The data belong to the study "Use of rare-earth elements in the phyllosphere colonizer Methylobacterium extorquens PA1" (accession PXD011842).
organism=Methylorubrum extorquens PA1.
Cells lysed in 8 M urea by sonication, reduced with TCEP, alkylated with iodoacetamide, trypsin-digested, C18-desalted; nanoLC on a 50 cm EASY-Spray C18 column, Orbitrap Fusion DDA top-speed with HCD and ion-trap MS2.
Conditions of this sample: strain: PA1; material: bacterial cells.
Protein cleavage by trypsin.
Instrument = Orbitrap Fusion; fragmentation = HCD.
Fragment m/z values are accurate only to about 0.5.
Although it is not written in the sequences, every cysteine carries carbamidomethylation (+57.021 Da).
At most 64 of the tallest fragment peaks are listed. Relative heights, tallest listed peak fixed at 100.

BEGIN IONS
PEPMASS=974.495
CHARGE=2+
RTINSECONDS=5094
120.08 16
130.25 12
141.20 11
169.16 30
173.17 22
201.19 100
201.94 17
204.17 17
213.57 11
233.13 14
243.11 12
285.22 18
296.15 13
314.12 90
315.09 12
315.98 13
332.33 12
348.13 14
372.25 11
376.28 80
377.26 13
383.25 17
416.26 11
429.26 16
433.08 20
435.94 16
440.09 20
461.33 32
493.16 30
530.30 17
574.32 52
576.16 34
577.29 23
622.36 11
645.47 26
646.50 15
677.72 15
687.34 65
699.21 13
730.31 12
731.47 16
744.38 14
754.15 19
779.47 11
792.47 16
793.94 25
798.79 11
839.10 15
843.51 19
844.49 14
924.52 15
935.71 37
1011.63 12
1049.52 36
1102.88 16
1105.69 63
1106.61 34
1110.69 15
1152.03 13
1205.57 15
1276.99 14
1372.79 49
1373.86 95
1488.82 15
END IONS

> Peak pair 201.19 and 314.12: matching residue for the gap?
A difference of 112.93 is observed; it matches leucine or isoleucine (L/I), residue mass 113.08.

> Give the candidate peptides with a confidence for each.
{"AELFDPAVGNAAFALEQGK": "very high, 99%"}

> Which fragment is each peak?
120.08 Imm-F
130.25 y(1)-NH3
173.17 a(2)
201.19 b(2)
204.17 y(2)
296.15 b(3)-H2O
314.12 b(3)
332.33 y(3)
461.33 y(4) or b(4)
574.32 y(5)
576.16 b(5)
645.47 y(6)
687.34 y(14)++
744.38 b(7)
792.47 y(7)
843.51 b(8)
1105.69 y(11)
1106.61 y(11) iso1
1372.79 y(14)

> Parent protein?
Parvulin-like PPIase (BK022_21035, A0A1S1NWS7), residues 322 to 340; number of other genes with the same peptide: 1.

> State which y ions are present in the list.
y2, y3, y5, y6, y7, y11 and y14.

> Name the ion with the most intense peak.
That's b(2) at m/z 201.19, in other words the first 2 residues (AE), charge 1+.

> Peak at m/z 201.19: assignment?
The ion at m/z 201.19 is b(2), corresponding to the first 2 residues (AE), charge 1+.